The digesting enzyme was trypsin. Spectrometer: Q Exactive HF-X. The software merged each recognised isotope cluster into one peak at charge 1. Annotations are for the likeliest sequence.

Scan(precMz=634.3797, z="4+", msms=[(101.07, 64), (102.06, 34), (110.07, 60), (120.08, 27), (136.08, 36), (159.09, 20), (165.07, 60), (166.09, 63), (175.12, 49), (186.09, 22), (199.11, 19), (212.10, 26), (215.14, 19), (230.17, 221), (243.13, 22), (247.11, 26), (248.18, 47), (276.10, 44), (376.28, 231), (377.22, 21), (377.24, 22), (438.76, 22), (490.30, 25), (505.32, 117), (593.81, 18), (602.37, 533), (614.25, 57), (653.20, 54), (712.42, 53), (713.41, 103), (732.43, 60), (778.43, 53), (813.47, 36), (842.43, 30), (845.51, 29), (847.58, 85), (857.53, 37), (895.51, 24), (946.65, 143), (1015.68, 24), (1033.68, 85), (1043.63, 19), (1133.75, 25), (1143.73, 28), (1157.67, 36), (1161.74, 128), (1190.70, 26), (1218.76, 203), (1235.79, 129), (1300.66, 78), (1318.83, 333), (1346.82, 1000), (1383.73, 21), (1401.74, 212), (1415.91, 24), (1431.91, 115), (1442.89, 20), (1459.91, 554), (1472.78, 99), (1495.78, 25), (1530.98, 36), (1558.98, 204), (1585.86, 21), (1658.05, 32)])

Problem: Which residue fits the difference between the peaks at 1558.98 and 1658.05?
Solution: The spacing of 99.07 matches valine (V), whose residue mass is 99.07.

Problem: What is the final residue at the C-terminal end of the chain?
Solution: It is lysine (K).

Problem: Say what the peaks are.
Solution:
ion	m/z
Imm-Q	101.07
Imm-E	102.06
Imm-F	120.08
int. QG	186.09
whole tag	230.17
int. VM[+15.9949]	247.11
int. M[+15.9949]Q	276.10
y1+	376.28
b1+	377.24
y2+	505.32
y3+	602.37
y4-H2O+	712.42
y4-NH3+	713.41
y5-CH4SO+	813.47
precursor+++	845.51
b3+	847.58
b4+	946.65
b5-H2O+	1015.68
b5+	1033.68
a6+	1133.75
b6-H2O+	1143.73
b6+	1161.74
b7+	1218.76
a8+	1318.83
b8+	1346.82
a9+	1431.91
b9-NH3+	1442.89
b9+	1459.91
a10+	1530.98
b10+	1558.98
b11+	1658.05

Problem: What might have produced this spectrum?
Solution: [+229.1629]-FLK[+229.1629]VSQGQLVVM[+15.9949]QPEK[+229.1629] (99%)

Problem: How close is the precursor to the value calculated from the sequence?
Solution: The calculated m/z is 634.3800, so the error is -0.5 ppm.

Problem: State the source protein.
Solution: Protein disulfide-isomerase A4 (PDIA4, P13667), residues 347 to 362.

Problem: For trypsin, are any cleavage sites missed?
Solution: It contains 1, located after K3.